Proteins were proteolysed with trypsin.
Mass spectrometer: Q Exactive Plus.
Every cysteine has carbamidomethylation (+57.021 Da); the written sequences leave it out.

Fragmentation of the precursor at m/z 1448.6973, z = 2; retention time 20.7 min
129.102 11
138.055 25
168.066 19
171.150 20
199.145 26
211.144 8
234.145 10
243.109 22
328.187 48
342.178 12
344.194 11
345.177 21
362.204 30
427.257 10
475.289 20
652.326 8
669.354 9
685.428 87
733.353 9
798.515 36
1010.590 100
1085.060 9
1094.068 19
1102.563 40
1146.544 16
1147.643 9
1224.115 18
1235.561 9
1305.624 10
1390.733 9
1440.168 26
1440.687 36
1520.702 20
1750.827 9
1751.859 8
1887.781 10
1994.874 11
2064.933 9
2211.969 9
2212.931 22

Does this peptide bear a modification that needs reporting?
The answer is no.

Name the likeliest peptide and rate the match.
VVEVNQYANECAEENHPDLPLIQSK
Estimated confidence: confident
Lower-ranked matches: none found

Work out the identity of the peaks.
1010.59 [y9], 685.43 [y6], 328.19 [b3], 798.52 [y7], 362.20 [y3], 1440.17 [precursor-NH3^2], 199.15 [b2], 243.11 [int(NQ)], 345.18 [y3-NH3], 171.15 [a2], 475.29 [y4], 1146.54 [b10], 342.18 [int(VNQ)], 129.10 [y1-H2O], 344.19 [y3-H2O], 427.26 [b4], 234.15 [y2], 1390.73 [y12], 669.35 [b6], 1750.83 [y15], 1147.64 [y10], 2211.97 [b19], 1235.56 [y21^2], 211.14 [int(LP)], 652.33 [b6-NH3]

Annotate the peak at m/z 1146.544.
The signal at m/z 1146.544 is annotated b10: the first 10 residues (VVEVNQYANE), charge 1+.

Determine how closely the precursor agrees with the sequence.
The error is +3.2 ppm relative to the theoretical m/z of 1448.6927.

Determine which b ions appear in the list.
b2, b3, b4, b6, b10 and b19.